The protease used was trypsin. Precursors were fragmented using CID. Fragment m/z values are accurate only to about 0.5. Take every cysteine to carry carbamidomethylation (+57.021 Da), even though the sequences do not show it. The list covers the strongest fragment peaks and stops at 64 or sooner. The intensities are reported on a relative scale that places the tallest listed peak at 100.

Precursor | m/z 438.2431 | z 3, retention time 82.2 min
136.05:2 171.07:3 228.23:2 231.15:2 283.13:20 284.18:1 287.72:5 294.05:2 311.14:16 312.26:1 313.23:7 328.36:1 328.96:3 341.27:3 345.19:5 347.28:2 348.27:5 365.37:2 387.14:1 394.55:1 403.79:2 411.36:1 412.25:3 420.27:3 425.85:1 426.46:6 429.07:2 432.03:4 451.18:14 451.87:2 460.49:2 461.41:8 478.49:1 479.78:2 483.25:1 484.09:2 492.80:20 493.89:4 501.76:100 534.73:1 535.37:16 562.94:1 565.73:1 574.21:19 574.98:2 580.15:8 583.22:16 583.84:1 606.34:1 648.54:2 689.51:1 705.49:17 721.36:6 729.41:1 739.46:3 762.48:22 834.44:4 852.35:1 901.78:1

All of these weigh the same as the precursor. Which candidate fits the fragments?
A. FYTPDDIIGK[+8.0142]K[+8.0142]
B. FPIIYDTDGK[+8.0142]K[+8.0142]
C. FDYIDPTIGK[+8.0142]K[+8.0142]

Candidate A, FYTPDDIIGK[+8.0142]K[+8.0142].

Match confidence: 0.99
Peak assignments: 283.13 is a2 | 287.72 is y5 2+ | 311.14 is b2 | 345.19 is y6 2+ | 348.27 is y3 | 412.25 is b3 | 451.18 is y8 2+ | 461.41 is y4 | 492.80 is y9-H2O 2+ | 501.76 is y9 2+ | 583.22 is y10 2+ | 689.51 is y6 | 721.36 is b6-H2O | 834.44 is b7-H2O | 852.35 is b7